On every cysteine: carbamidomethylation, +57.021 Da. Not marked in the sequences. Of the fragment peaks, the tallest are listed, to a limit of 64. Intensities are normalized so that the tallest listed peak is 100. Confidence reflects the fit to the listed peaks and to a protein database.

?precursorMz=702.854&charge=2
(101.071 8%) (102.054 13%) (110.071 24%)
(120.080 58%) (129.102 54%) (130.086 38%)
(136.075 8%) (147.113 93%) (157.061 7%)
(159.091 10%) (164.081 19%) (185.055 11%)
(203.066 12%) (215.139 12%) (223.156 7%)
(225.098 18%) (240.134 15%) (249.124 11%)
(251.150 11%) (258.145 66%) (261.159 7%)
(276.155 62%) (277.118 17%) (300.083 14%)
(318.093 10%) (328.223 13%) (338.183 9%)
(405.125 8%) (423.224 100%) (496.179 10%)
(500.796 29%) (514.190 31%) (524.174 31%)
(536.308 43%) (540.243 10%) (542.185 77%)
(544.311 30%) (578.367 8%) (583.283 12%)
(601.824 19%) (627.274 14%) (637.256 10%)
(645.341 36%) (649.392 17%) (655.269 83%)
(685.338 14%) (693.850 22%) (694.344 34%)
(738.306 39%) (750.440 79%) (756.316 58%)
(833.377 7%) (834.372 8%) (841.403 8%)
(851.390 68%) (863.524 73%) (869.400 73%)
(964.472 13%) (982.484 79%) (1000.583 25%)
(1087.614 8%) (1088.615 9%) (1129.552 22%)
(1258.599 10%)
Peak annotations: y1 at 147.113, y2 at 276.155, y3 at 423.224, y4 at 536.308, y5 at 649.392, y6 at 750.440, y7 at 863.524, y8 at 1000.583, y8++ at 500.796, y9 at 1087.614, y9++ at 544.311, y10++ at 601.824, y11++ at 645.341, b2 at 203.066, b3 at 318.093, b4 at 405.125, b5 at 542.185, b6 at 655.269, b7 at 756.316, b8 at 869.400, b9 at 982.484, b10 at 1129.552, b11 at 1258.599, y1-H2O at 129.102, y1-NH3 at 130.086, y2-H2O at 258.145, b2-H2O at 185.055, b3-H2O at 300.083, b5-H2O at 524.174, b6-H2O at 637.256, b7-H2O at 738.306, b8-H2O at 851.390, b9-H2O at 964.472, a5 at 514.190, a6 at 627.274, a8 at 841.403, precursor-H2O++ at 693.850, precursor-NH3++ at 694.344, IT internal at 215.139, HI-CO internal at 223.156, SH internal at 225.098, FE-CO internal at 249.124, HI internal at 251.150, IF internal at 261.159, FE internal at 277.118, ITI internal at 328.223, SHI internal at 338.183, E immonium at 102.054, H immonium at 110.071, F immonium at 120.080, y9 iso1 at 1088.615
Sequence: N[Deamidated]SDSHITIIFEK 99%
Modified residues: deamidation on N1
Molecular formula: C62H97N15O22
Monoisotopic mass: 1403.6933 Da
Share of listed intensity explained: 93%
Backbone bonds with an ion: 11 of 11
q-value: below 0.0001
Residues the ladder does not order: none

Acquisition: Taxon: Prevotella intermedia ATCC 25611 = DSM 20706. Sample conditions: strain: ATCC 25611. The proteins underwent trypsin digestion. The data come from Orbitrap Fusion Lumos.